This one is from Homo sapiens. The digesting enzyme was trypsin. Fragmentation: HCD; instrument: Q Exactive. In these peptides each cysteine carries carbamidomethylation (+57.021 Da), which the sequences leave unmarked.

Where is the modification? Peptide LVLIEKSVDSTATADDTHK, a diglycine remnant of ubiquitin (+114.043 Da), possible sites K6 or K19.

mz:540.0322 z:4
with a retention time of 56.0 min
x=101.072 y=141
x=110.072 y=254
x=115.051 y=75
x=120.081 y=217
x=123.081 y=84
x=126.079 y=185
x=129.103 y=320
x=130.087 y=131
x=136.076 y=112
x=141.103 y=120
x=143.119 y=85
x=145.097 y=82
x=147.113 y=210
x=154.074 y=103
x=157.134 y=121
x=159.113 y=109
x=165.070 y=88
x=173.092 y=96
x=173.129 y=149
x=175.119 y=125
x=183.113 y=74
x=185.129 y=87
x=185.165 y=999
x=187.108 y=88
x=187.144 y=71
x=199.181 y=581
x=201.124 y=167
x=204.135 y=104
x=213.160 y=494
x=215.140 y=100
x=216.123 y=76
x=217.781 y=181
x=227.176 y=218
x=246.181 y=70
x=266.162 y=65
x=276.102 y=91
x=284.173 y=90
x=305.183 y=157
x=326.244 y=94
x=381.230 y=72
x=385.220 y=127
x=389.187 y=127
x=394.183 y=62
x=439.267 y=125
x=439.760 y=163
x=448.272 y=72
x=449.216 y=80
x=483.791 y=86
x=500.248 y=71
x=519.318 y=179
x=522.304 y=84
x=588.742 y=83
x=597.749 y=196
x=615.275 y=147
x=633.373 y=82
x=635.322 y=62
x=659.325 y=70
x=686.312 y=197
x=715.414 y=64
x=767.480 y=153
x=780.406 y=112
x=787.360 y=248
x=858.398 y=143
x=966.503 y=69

Position of the modification: K6. Written out: LVLIEK[GG]SVDSTATADDTHK. Looking at y1 at 147.113, y6 at 686.312 and y7 at 787.360, the match is with K6, not with K19.

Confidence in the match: confident, 99%
Assigned peaks: 110.072 [immonium H], 129.103 [y1-H2O], 130.087 [y1-NH3], 147.113 [y1], 185.165 [a2], 213.160 [b2], 266.162 [y2-H2O], 284.173 [y2], 326.244 [b3], 385.220 [y3], 394.183 [y7(2+)], 500.248 [y4], 615.275 [y5], 686.312 [y6], 787.360 [y7], 858.398 [y8]